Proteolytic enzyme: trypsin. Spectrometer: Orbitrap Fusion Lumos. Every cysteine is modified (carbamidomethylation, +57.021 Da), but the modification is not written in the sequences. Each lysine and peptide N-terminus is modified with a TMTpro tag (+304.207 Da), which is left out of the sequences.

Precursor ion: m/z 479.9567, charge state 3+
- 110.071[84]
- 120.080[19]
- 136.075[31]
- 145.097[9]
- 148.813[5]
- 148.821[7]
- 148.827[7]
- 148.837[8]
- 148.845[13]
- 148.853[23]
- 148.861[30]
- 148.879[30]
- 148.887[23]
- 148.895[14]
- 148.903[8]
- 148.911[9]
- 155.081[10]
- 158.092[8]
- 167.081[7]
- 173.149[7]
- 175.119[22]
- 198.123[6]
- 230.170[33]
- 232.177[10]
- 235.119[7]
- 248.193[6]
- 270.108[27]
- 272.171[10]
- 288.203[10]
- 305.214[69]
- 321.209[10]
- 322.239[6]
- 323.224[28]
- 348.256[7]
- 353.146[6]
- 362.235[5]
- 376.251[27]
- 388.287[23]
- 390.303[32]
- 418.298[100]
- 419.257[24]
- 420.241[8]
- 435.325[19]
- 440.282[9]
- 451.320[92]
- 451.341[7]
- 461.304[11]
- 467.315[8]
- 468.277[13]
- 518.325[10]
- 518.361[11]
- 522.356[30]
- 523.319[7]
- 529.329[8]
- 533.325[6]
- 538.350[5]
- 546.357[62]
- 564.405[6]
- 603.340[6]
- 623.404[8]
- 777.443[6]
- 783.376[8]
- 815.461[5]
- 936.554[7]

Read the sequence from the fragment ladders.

The 3+ precursor ion, m/z 479.9567, has neutral mass 1436.848 Da.

y-ion series, C-terminus onward, starting at 19.018 (water plus a proton):
y1 451.320: +432.302 = K(+304.21)
y2 522.356: +71.036 = A
y3 623.404: +101.048 = T
From the last y ion up to MH+: 814.45 = residues not identified by this step

For the b series, read from the N-terminus and start from a proton (1.007):
b1 418.298: +417.291 = L/I with the terminal +304.21
b2 546.357: +128.059 = Q
b ion 815.461: +269.104 = residues not identified by this step
From the last b ion up to MH+ less water: 604.38 = residues not identified by this step

Sequence with mass gaps: LQ<gap 269.104>TAK. Leu and Ile weigh the same, so both are written L.

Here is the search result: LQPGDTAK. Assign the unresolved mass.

269.104 Da is PGD, whose residues add up to 269.101.
Total: 1436.848 Da calculated, 1436.848 Da from the precursor.

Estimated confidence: strong, 95%
Fragment annotation: b1 at 418.298 | y1 at 451.320 | tag ion at 305.214 | b2 at 546.357 | a1 at 390.303 | y2 at 522.356 | internal PGD at 270.108 | a2 at 518.361 | b2-NH3 at 529.329 | y3 at 623.404 | y5-H2O at 777.443 | b5 at 815.461